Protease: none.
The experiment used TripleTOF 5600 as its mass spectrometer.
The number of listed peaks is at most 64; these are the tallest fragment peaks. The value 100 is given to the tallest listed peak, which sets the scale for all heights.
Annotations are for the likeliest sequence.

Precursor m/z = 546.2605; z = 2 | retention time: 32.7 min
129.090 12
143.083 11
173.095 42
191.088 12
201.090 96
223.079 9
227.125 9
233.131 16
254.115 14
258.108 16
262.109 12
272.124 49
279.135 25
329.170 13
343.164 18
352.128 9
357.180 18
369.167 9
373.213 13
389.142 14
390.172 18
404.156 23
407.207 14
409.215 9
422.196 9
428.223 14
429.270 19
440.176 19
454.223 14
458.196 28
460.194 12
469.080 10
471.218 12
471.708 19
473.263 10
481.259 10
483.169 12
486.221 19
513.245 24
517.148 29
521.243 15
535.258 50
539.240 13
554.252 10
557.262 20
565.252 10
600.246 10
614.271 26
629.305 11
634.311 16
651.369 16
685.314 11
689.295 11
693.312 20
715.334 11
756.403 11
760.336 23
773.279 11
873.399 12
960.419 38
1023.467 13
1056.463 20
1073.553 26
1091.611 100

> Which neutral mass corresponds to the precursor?
Subtract 1.00728 from the m/z and multiply the result by 2: 1090.506 Da.

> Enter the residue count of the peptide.
11 residues in total.

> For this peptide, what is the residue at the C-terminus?
Residue: leucine or isoleucine (L/I).

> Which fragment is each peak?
{"a2": 173.095, "b2": 201.090, "b3-H2O": 254.115, "int. AAD": 258.108, "b3": 272.124, "y2": 279.135, "b4": 343.164, "int. AADV": 357.180, "y3-NH3": 390.172, "b5-H2O": 440.176, "b5": 458.196, "y5": 535.258, "b6-H2O": 539.240, "b6": 557.262, "b7": 614.271, "y6": 634.311, "b8": 685.314, "y9-H2O": 873.399, "b10": 960.419}

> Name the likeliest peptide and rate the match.
AEAADVGAQM[+15.9949]I, confident